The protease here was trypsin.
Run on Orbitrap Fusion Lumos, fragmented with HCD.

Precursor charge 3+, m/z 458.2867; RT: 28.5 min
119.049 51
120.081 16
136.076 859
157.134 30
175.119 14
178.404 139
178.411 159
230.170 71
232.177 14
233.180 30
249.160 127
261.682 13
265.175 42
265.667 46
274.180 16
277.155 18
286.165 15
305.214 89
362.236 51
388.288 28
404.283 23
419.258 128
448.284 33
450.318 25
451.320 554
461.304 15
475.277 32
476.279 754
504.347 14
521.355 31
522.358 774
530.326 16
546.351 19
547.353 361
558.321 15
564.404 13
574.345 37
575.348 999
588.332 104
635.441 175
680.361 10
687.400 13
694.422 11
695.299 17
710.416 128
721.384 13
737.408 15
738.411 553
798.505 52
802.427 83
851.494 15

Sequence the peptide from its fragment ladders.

For the precursor at m/z 458.2867 in charge state 3+, the neutral mass is 1371.838 Da.

y series, C-terminal residue first, counted from water plus a proton (19.018):
y1 451.320: +432.302 = K(+304.21)
y2 522.358: +71.038 = A
y3 635.441: +113.083 = L/I
y4 798.505: +163.064 = Y
Remainder from the last y ion to MH+: 574.34 = a gap that fits N + R, after taking off the terminal +304.21 (order open)

From a start of one proton (1.007), the b ions read from the N-terminal end:
b1 419.258: +418.251 = N with the terminal +304.21
b2 476.279: +57.021 = G
b3 575.348: +99.069 = V
b4 738.411: +163.063 = Y
b5 851.494: +113.083 = L/I
Between the last b ion and the whole peptide (MH+ - H2O): 503.34 = a gap that fits A + K(+304.21) (order open)

The match is the peptide [+304.2071]-NGVYLAK[+304.2071]. Its calculated mass is 1371.837 Da. The steps do not tell L from I, so the letters chosen there are not shown by the ladders.

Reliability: confident
Peak annotations:
575.348 b3
136.076 imm(Y)
522.358 y2
476.279 b2
451.320 y1
738.411 b4
547.353 a3
635.441 y3
419.258 b1
710.416 a4
249.160 int. YL-CO
305.214 cleaved tag
798.505 y4
448.284 a2
277.155 int. YL
851.494 b5
558.321 b3-NH3
504.347 y2-H2O
721.384 b4-NH3
261.682 y2²⁺